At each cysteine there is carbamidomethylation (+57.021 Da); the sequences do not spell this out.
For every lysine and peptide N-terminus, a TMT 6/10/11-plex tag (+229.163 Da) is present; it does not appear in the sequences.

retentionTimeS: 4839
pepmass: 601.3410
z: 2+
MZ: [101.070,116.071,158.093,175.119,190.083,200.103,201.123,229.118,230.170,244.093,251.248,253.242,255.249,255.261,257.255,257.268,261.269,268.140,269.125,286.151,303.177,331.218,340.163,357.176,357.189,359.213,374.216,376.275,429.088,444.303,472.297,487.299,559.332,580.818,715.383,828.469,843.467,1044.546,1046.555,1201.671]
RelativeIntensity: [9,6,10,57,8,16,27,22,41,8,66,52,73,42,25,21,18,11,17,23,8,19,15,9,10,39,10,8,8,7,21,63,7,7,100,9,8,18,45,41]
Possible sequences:
1. ELQDIAQR: high, 99%
Modifications: only the fixed ones | Theoretical neutral mass: 1200.6665 Da | Mass error: +0.8 ppm | Bond coverage: 6 of 7 | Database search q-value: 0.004 | Protein match: Fructose-bisphosphate aldolase (A0A3Q2CGC9) | Residues: 15-22 | Taxon: Cyprinodon variegatus | Measured neutral mass: 1200.667 Da | Order not fixed by the main ion series: Q3-D4
Peak labels: 715.38 -> b4, 487.30 -> y4, 175.12 -> y1, 1201.67 -> prec, 230.17 -> tag ion, 359.21 -> b1, 286.15 -> y2-NH3, 472.30 -> b2, 331.22 -> a1, 374.22 -> y3, 158.09 -> y1-NH3, 357.19 -> y3-NH3, 101.07 -> imm Q, 357.18 -> int. LQD, 828.47 -> b5, 843.47 -> y7, 303.18 -> y2, 444.30 -> a2

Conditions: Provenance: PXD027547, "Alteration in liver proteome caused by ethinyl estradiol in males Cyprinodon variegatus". The sample material stems from Cyprinodon variegatus. The sample: run type: fraction series; material: liver; sex: male; TMT mix: 5 ethinyl estradiol 100 ng/L pools and 5 solvent control (DMSO) pools; time: 7 days exposure. Peptides were generated by digestion with trypsin. Mass spectrometer: LTQ Orbitrap Elite.